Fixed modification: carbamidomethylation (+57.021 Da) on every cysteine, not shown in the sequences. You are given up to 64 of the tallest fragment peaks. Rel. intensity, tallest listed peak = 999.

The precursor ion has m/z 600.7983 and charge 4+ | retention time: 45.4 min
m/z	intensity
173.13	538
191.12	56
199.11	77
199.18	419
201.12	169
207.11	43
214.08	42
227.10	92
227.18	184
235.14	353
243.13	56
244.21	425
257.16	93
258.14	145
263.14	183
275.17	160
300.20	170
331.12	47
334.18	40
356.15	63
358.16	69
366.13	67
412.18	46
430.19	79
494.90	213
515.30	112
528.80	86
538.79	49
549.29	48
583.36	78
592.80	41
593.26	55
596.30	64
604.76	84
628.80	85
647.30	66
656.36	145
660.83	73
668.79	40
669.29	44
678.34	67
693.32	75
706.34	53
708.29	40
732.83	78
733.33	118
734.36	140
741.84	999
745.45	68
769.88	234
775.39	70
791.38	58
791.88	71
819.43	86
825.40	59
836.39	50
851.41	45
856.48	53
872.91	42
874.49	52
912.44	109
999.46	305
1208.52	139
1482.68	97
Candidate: LIVGASDYVPEEQSHKEQDQK [0.99]
PTMs: none; Error: +1.5 ppm; Bond coverage: 9 of 20; Source protein: Uncharacterized protein (EHI_142210, C4LW65); Residues: 42-62; Protein's organism: Entamoeba histolytica; Order not fixed by the main ion series: V3-D7, E12-H15, E17-D19, Q20-K21
Matched peaks: y12++ = 741.84; a2 = 199.18; YV-CO internal = 235.14; y12+++ = 494.90; b2 = 227.18; YV internal = 263.14; y2 = 275.17; y2-NH3 = 258.14; b7 = 656.36; y12-NH3++ = 733.33; y12 = 1482.68; y2-H2O = 257.16; PE internal = 227.10; b8 = 819.43; y10++ = 628.80; y12-H2O++ = 732.83; PE-CO internal = 199.11; y11++ = 693.32; y13++ iso1 = 791.88; y6 = 775.39; SDY internal = 366.13; y5 = 647.30; PEE internal = 356.15; y13++ = 791.38; GASD internal = 331.12; y14++ = 872.91; PEEQSH internal = 708.29

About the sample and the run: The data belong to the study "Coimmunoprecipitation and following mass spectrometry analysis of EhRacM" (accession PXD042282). Sample: Entamoeba histolytica HM-1:IMSS. Conditions of this sample: strain: HM-1:IMSS; material: trophozoites; genotype: empty vector (pEhEx-HA mock); treatment: DSP crosslinking; medium: BIS medium; extract: anti-HA co-immunoprecipitation eluate. Peptides were produced with trypsin as the protease. Instrument | Orbitrap Fusion Lumos.